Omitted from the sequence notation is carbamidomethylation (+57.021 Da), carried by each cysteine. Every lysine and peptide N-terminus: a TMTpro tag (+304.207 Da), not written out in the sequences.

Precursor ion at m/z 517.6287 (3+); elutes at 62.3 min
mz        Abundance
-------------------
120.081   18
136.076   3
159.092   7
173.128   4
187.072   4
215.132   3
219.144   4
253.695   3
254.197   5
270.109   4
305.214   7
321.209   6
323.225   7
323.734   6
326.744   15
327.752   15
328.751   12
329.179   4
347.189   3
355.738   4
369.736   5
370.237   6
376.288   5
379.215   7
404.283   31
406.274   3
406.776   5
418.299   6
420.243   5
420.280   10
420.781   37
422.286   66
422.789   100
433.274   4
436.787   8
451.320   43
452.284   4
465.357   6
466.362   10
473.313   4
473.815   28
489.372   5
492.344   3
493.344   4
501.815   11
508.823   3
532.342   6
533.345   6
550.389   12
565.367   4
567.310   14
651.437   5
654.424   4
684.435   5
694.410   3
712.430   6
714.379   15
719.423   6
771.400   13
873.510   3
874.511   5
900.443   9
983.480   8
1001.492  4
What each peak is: y1 +K 451.320 | y2 +V 550.389 | y3 +T 651.437 | b1 +D 420.243 | b2 +F 567.310 | b3 +F 714.379 | b4 +G 771.400 | b5 +E 900.443 | b6 +T 1001.492 | b6-H2O 983.480 | imm. F 120.081 | tag ion 305.214
Rank 1: DFFGETVK
Estimated probability: 0.99
Mods: only the fixed ones
Molecular formula: C60[13C]14H113N11[15N]4O20
Error: +0.3 ppm
Bonds covered: 7 of 7
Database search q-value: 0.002
Protein: Glutathione S-transferase kappa 1 (Gstk1, Q9DCM2)
Residues: 86-93
Taxon: Mus musculus
Measured neutral mass: 1549.864 Da
Stretches of unproven order: none

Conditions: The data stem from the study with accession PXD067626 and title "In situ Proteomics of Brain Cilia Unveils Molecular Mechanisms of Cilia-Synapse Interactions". Biological source: Mus musculus. Sample conditions: extract: streptavidin-enriched biotinylated proteins; fraction: fraction 7. Digested with trypsin. Fragmentation used: HCD.